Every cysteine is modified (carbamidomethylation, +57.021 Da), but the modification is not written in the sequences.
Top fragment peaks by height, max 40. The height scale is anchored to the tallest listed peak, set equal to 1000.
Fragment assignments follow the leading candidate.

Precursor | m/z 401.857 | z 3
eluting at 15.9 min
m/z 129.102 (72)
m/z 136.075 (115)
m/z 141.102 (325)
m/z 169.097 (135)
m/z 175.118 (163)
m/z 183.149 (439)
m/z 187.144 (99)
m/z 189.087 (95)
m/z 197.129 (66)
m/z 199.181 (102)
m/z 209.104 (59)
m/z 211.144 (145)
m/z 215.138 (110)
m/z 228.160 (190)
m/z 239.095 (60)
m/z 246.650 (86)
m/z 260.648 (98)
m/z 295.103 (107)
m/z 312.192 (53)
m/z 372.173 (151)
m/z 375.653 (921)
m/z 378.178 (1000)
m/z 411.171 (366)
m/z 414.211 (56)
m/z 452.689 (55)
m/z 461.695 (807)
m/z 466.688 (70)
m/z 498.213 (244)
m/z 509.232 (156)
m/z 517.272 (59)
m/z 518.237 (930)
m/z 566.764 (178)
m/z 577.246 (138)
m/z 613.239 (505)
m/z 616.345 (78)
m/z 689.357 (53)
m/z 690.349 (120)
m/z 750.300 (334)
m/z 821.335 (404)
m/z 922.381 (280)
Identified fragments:
* 175.118 = y1
* 498.213 = y3
* 613.239 = y4
* 750.300 = y5
* 375.653 = y5++
* 821.335 = y6
* 411.171 = y6++
* 922.381 = y7
* 461.695 = y7++
* 518.237 = y8++
* 566.764 = y9++
* 378.178 = y9+++
* 169.097 = b2
* 452.689 = y7-H2O++
* 509.232 = y8-H2O++
* 141.102 = a2
* 183.149 = int. PL-CO
* 187.144 = int. LT-CO
* 197.129 = int. LT-H2O
* 209.104 = int. AH
* 211.144 = int. PL
* 215.138 = int. LT
* 312.192 = int. PLT
* 136.075 = imm Y
Best candidate: APLTAHDCYR, high
Calculated mass: 1202.5502 Da
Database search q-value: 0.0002
Protein's organism: Equus caballus
Neutral mass: 1202.549 Da
Residues whose order the peaks leave open: C8-Y9

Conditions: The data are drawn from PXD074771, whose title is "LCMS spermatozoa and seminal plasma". In terms of species, the sample is from Equus caballus. Proteins were proteolysed with trypsin. Spectra from Q Exactive HF, fragmentation method HCD.